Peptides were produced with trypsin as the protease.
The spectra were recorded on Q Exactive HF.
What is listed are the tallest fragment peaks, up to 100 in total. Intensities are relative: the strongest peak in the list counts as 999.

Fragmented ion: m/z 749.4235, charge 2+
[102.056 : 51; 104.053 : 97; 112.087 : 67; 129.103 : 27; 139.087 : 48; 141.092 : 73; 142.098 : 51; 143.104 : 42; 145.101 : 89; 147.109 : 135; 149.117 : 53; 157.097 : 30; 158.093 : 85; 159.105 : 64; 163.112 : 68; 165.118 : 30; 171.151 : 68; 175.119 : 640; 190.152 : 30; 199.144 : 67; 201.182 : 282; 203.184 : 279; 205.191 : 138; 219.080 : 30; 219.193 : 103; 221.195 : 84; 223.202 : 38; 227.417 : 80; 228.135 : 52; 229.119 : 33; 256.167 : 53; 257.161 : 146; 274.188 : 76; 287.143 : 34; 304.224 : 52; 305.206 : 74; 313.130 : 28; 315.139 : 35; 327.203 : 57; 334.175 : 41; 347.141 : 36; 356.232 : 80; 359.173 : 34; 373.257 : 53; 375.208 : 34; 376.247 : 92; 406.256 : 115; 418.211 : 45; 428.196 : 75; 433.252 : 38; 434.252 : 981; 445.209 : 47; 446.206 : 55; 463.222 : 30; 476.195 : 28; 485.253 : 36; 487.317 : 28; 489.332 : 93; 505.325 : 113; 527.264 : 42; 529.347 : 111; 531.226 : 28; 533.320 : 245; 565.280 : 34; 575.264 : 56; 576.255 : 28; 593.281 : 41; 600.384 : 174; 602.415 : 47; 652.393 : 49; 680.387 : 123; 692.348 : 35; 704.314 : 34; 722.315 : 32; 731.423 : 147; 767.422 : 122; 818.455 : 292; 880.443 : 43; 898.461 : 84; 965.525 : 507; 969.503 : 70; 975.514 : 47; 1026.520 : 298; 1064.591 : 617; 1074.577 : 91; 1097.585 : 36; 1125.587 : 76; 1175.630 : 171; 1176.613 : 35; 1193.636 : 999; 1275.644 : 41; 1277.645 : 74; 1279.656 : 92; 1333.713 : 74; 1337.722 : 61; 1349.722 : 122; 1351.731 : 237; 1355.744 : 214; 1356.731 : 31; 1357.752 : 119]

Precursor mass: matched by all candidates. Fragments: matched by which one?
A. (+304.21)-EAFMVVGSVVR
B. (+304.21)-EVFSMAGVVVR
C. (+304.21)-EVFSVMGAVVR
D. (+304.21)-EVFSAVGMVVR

Best fit: B
For the b and y ions, the match counts are 6 for A, 17 for B, 12 for C and 12 for D.

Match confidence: 0.99
What each peak is:
175.119,y1
274.188,y2
373.257,y3
529.347,y5
600.384,y6
731.423,y7
818.455,y8
965.525,y9
1064.591,y10
434.252,b1
533.320,b2
680.387,b3
767.422,b4
898.461,b5
969.503,b6
1026.520,b7
1125.587,b8
158.093,y1-NH3
257.161,y2-NH3
356.232,y3-NH3
880.443,b5-H2O
406.256,a1
505.325,a2
652.393,a3
129.103,int. GV-CO
157.097,int. GV
171.151,int. VV-CO
199.144,int. VV
219.080,int. SM
228.135,int. AGV
256.167,int. GVV
327.203,int. AGVV
334.175,int. VFS
347.141,int. SMAG
359.173,int. MAGV
102.056,E immonium
104.053,M immonium
112.087,R-NH3 immonium